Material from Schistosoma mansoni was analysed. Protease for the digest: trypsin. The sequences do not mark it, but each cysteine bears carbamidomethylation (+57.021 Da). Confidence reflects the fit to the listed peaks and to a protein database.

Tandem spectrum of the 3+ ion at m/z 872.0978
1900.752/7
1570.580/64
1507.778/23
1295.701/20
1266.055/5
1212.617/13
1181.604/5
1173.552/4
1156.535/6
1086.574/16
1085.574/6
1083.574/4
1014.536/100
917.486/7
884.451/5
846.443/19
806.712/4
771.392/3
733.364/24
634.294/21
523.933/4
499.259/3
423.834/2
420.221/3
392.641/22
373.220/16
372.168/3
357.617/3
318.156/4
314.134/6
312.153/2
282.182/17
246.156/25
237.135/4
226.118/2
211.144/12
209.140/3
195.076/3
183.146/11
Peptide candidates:
1. ETTIAWNSETGEPLAPAIVWSDAR [0.90]
Modifications: none; Formula: C116H176N30O39; Theoretical neutral mass: 2613.2711 Da; Precursor error: +0.2 ppm; Share of listed intensity explained: 53%; Bonds covered: 8 of 23
Assignments: 246.156 y2, 634.294 y5, 733.364 y6, 846.443 y7, 917.486 y8, 1014.536 y9, 1085.574 y10, 1295.701 y12, 499.259 y9-NH3++, 314.134 b3-H2O, 211.144 int(PL), 282.182 int(PLA), 372.168 int(AWN)